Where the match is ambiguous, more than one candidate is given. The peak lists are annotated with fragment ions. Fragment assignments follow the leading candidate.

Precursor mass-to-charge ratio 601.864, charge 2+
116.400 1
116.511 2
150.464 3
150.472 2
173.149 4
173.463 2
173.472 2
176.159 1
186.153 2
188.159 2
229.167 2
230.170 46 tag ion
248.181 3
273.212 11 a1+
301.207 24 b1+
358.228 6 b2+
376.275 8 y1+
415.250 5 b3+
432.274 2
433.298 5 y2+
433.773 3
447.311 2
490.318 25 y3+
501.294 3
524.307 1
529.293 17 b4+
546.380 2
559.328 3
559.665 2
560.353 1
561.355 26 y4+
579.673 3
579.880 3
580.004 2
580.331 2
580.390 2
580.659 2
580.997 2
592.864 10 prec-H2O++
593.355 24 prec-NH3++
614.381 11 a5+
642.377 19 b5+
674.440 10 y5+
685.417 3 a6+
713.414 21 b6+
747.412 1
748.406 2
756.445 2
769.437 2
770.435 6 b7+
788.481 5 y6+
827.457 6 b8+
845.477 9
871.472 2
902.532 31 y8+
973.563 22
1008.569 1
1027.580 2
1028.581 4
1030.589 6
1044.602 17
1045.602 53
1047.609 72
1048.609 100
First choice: [TMT6plex]-AGGNLAGGK[TMT6plex]
Certainty: very high
Mods: a TMT 6/10/11-plex tag on the N-terminus and a TMT 6/10/11-plex tag on K9
Share of listed intensity explained: 47%
Bond coverage: 8 of 8
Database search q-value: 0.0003
Source protein: 2-methylcitrate dehydratase-like protein (CTHT_0013170, G0S1D1)
Species: Chaetomium thermophilum
Order not shown by the fragments: none

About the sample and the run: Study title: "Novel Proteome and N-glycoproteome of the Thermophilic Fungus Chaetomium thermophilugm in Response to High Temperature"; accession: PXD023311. Species of origin: Thermochaetoides thermophila. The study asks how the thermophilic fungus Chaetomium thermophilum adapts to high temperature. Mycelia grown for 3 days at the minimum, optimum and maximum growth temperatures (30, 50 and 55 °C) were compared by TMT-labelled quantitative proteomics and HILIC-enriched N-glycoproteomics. Recorded for this sample: strain: CGMCC 3.17990; material: mycelium; medium: CCM medium; time: 3 days growth; temperature: 30, 50 and 55 °C mixed in one TMT set; fraction: 13. The enzyme used for digestion was trypsin. Instrument = Q Exactive Plus; fragmentation = HCD.